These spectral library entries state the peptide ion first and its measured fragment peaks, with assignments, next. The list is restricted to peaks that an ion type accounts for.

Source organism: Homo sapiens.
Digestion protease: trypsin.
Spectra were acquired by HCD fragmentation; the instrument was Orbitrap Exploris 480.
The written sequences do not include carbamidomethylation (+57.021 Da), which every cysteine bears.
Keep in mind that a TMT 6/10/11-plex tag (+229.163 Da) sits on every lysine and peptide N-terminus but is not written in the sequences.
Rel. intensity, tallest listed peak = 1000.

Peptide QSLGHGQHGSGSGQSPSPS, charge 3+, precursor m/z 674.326
110.071 / 165 imm(H)
185.092 / 125 y2-H2O
203.102 / 1000 y2
230.171 / 67 whole tag
358.231 / 59 b1
387.191 / 60 y4
469.256 / 51 b7 2+
537.785 / 124 b8 2+
558.347 / 61 b3
566.296 / 117 b9 2+
600.809 / 82 b10-H2O 2+
609.813 / 59 b10 2+
615.368 / 99 b4
629.324 / 69 b11-H2O 2+
638.327 / 61 b11 2+
701.349 / 73 b13-H2O 2+
701.846 / 74 b13-NH3 2+
710.352 / 106 b13 2+
752.430 / 116 b5
765.876 / 66 b14-NH3 2+
774.375 / 249 b14 2+
808.890 / 169 b15-H2O 2+
937.502 / 195 b7
1074.577 / 73 b8
Chance of being right: 99%